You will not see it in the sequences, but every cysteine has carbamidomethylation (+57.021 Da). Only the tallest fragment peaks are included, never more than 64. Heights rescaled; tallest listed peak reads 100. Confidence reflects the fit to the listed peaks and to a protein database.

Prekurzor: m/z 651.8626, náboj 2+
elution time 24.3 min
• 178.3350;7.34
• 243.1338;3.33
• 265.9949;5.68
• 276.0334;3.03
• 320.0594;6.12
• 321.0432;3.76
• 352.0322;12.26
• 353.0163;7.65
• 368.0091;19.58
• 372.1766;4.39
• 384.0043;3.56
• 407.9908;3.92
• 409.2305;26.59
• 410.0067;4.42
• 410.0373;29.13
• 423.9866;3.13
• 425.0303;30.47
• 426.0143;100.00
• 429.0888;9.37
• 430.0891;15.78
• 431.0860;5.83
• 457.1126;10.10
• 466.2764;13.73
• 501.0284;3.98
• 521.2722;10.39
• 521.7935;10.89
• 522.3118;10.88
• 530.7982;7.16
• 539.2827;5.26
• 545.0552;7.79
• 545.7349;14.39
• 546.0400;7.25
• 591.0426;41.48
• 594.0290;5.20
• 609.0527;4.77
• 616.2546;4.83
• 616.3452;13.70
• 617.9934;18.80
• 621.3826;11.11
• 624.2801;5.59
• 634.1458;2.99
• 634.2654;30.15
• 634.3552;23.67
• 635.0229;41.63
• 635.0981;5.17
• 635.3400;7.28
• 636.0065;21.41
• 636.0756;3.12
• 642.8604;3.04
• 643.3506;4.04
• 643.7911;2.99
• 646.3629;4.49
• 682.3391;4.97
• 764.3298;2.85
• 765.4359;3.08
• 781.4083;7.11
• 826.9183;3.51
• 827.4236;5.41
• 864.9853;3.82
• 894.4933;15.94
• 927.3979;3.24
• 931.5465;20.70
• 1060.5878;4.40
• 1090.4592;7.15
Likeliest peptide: IEEPNVVLPHR [0.99]
Elemental formula: C58H95N17O17
Mass error: +1.1 ppm
Share of listed intensity explained: 20%
Protein: Catabolite control protein A (ccpA, P67655)
Residues: 311-321
Precursor neutral mass: 1301.711 Da
Fragment assignments: 243.13 is b2, 372.18 is b3, 409.23 is y3, 466.28 is y8^2+, 521.79 is y9-18^2+, 522.31 is y4, 530.80 is y9^2+, 621.38 is y5, 642.86 is p-18^2+, 643.35 is p-17^2+, 682.34 is b6, 781.41 is b7, 894.49 is b8, 931.55 is y8, 1060.59 is y9

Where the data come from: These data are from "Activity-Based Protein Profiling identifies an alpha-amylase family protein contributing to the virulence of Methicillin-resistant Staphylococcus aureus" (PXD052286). Sample source (organism): Staphylococcus aureus. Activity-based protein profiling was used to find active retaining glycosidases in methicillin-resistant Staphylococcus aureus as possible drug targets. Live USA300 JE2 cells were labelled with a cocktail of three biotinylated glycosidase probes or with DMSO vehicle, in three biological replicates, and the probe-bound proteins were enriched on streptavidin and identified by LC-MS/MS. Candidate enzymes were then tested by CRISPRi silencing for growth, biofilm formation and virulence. Live cells labelled with biotinylated probes (2 µM) or DMSO, lysed in RIPA, streptavidin enrichment, on-bead trypsin digestion, C18 cleanup; nanoLC C18 60 min gradient, Orbitrap Exploris 480 DDA Top20; Proteome Discoverer 2.5. Sample details: strain: USA300 JE2; material: cells; medium: tryptic soy agar with 100 mM MgCl2; time: 24 h growth; extract: streptavidin enrichment of probe-labelled proteins. The proteins underwent trypsin digestion. Ions fragmented via CID.